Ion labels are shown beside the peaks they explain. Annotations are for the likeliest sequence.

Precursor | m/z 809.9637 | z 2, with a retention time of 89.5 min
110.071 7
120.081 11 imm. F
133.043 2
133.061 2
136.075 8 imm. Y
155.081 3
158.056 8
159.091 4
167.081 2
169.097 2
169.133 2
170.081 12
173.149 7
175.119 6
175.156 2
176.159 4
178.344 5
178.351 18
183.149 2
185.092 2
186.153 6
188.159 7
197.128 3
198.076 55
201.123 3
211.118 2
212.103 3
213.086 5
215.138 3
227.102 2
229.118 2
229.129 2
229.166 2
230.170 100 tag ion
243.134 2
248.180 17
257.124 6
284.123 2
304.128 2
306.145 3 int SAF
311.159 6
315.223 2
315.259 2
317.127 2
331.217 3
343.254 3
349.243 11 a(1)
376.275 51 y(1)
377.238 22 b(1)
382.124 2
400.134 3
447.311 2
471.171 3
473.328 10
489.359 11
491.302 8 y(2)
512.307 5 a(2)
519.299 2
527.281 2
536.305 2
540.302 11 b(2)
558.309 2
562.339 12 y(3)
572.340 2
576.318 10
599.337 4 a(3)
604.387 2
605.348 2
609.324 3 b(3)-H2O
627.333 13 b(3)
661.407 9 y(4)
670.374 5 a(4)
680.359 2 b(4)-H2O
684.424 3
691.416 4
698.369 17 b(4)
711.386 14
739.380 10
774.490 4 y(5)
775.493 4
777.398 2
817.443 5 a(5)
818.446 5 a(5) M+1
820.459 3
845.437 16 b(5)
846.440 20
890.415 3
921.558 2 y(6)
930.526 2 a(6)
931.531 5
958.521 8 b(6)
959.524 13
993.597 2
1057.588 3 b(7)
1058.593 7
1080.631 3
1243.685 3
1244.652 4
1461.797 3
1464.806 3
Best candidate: [TMT6plex]-FYSAFLVADK[TMT6plex], probability 99%
Modified residues: a TMT 6/10/11-plex tag on the N-terminus and a TMT 6/10/11-plex tag on K10 | Precursor error: -2.7 ppm | Bond coverage: 9 of 9 | Precursor neutral mass: 1617.913 Da | Cleavage: one end was not made by the enzyme

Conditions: The study's record names Homo sapiens and Mus musculus. Conditions of this sample: material: patient-derived xenograft tumor; clinical group: ER-positive breast cancer; fraction: 04. Protease used: trypsin. Data were collected with HCD fragmentation on LTQ Orbitrap.